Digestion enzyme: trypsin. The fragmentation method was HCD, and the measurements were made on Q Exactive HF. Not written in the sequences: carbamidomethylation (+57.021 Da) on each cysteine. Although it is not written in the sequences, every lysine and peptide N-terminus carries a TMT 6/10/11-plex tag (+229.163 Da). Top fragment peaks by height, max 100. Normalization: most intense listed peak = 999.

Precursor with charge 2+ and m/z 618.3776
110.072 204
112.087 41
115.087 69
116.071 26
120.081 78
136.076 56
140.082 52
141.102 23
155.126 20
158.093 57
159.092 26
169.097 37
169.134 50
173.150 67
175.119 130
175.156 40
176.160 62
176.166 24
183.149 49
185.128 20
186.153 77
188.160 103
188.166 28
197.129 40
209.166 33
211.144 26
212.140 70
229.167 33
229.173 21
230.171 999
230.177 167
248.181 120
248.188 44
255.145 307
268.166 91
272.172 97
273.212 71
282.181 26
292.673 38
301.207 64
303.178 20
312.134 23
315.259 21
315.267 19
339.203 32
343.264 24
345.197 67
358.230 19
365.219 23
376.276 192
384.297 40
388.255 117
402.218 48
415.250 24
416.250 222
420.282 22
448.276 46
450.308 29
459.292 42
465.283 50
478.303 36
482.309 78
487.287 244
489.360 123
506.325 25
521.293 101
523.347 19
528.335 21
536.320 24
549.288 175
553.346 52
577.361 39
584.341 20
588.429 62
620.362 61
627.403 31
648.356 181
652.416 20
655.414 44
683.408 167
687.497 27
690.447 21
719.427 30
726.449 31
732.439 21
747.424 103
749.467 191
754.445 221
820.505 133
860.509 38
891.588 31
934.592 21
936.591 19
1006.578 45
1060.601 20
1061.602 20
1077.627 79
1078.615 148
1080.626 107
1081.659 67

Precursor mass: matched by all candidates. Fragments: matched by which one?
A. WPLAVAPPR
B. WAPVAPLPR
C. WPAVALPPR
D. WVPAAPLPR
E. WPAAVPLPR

Selected: B, WAPVAPLPR. Matches (b and y ions) = 4 for A, 12 for B, 10 for C, 8 for D and 8 for E.

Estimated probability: 0.99
Identified fragments:
175.119: y1
272.172: y2
482.309: y4
553.346: y5
652.416: y6
749.467: y7
820.505: y8
416.250: b1
487.287: b2
584.341: b3
683.408: b4
754.445: b5
158.093: y1-17
255.145: y2-17
465.283: y4-17
536.320: y5-17
732.439: y7-17
388.255: a1
459.292: a2
655.414: a4
726.449: a5
268.166: int(APV)
282.181: int(APL)
339.203: int(APVA)
365.219: int(PVAP)
478.303: int(PVAPL)
112.087: imm R-17
159.092: imm W
230.171: tag ion